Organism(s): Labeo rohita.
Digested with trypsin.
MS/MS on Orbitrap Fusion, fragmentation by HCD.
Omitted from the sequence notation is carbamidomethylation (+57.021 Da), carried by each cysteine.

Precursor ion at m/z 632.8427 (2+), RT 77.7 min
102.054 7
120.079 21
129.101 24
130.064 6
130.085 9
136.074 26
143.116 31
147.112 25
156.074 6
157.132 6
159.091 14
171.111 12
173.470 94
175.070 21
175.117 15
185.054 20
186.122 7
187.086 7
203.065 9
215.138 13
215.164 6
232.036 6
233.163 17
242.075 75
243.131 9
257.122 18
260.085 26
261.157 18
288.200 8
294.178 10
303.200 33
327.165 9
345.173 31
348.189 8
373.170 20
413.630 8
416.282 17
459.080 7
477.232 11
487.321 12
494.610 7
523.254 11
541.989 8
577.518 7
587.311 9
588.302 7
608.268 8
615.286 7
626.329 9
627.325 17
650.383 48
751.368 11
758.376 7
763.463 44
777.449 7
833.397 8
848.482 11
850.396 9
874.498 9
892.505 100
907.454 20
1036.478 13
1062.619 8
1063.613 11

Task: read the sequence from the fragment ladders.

The precursor at m/z 632.8427, charge 2+, has a neutral mass of 1263.671 Da.

The y series is read from the C-terminus and starts from water plus a proton (19.018):
y1 147.112: +128.094 = K
y 303.200: +156.088 = a gap that fits R, or G + V (order open)
y 416.282: +113.082 = L/I
y 487.321: +71.039 = A
y 650.383: +163.062 = Y
y 763.463: +113.080 = L/I
y 892.505: +129.042 = E
y 1062.619: +170.114 = a gap that fits A + V, or G + L/I (order open)
Gap from the last y ion to MH+: 202.06 = a gap that fits A + M, or D + S (order open)

The b ions, taken from the N-terminus, build up from a proton (1.007):
b2 203.065: +202.058 = a gap that fits A + M, or D + S (order open)
b3 260.085: +57.020 = G
b4 373.170: +113.085 = L/I
b6 615.286: +242.116 = a gap that fits E + L/I, or N + Q (order open)

So far the sequence reads [202.058 Da]GLELYAL[156.088 Da]K, with masses in place of the unread parts. Mass does not tell L from I, so L stands for either.

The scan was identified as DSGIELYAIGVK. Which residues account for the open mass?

202.058 = DS (calculated 202.059)
156.088 = GV (calculated 156.090)
Calculated mass 1263.671 Da; observed 1263.671 Da.

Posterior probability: 0.99
Peak labels:
m/z 892.505: y8
m/z 242.075: b3-H2O
m/z 650.383: y6
m/z 763.463: y7
m/z 303.200: y3
m/z 345.173: a4
m/z 143.116: internal-GI-CO
m/z 136.074: immonium Y
m/z 260.085: b3
m/z 147.112: y1
m/z 129.101: y1-H2O
m/z 175.070: a2
m/z 185.054: b2-H2O
m/z 373.170: b4
m/z 416.282: y4
m/z 215.138: internal-IE-CO
m/z 487.321: y5
m/z 171.111: internal-GI
m/z 477.232: internal-ELYA
m/z 243.131: internal-IE
m/z 874.498: y8-H2O
m/z 130.085: y1-NH3
m/z 203.065: b2
m/z 348.189: internal-LYA
m/z 1062.619: y10
m/z 102.054: immonium E
m/z 615.286: b6